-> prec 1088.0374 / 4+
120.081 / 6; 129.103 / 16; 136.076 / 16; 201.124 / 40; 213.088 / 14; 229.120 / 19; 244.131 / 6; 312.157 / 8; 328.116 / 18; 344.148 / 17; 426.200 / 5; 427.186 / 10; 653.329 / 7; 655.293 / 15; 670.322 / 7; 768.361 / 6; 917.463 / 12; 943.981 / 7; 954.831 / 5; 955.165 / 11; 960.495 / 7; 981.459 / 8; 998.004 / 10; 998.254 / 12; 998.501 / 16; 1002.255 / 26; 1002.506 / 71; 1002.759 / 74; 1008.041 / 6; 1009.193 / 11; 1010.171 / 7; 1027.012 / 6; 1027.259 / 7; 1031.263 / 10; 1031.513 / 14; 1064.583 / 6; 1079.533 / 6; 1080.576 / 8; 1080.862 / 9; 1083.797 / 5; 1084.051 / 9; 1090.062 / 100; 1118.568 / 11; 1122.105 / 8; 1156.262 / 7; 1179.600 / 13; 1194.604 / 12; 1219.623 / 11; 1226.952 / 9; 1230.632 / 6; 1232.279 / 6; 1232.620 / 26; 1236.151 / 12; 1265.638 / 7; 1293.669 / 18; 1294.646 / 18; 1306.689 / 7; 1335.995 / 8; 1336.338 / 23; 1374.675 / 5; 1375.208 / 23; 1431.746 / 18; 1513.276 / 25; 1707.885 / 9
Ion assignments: 129.103 (y(1)-H2O), 136.076 (immonium Y), 201.124 (a(2)), 229.120 (b(2)), 312.157 (int. PDV), 328.116 (int. DPD), 344.148 (b(3)), 426.200 (int. PDVN), 427.186 (int. DPDV), 653.329 (int. PDVNNL), 655.293 (b(6)), 943.981 (y(16)++), 954.831 (y(24)+++), 955.165 (y(24)+++ M+1), 1002.255 (y(34)++++), 1002.506 (y(34)++++ M+1), 1002.759 (y(34)++++ M+2), 1008.041 (y(17)++), 1009.193 (y(25)+++), 1064.583 (y(18)++), 1083.797 (precursor-NH3++++), 1084.051 (precursor-NH3++++ M+1), 1118.568 (y(28)+++), 1122.105 (y(19)++), 1156.262 (y(29)+++), 1179.600 (y(20)++), 1232.279 (y(31)+++), 1236.151 (y(21)++), 1293.669 (y(22)++), 1335.995 (y(34)+++), 1336.338 (y(34)+++ M+1), 1375.208 (y(23)++), 1431.746 (y(24)++), 1513.276 (y(25)++)
Possible peptides:
1) DIDPDVNNLDNVYLYDIDDLKEVVEENLAQRREEASK (confidence 0.90)
PTMs: none | Calculated mass: 4348.0983 Da | Mass error: +5.1 ppm | Intensity explained: 60% | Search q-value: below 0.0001 | Protein match: Glutamyl-tRNA reductase (hemA, Q72C23) | Species: Nitratidesulfovibrio vulgaris | Residues the ladder does not order: D1-I2, P4-V6, D10-V12, E22-K37

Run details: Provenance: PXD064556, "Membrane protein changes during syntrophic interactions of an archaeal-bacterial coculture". Species in the dataset: Nitratidesulfovibrio vulgaris str. Hildenborough and Methanococcus maripaludis S2. Recorded for this sample: material: whole cells; medium: CCMA medium, anaerobic, 37 °C; time: stationary phase. For digestion, trypsin was used. Instrument and fragmentation method: Orbitrap Exploris 480, HCD.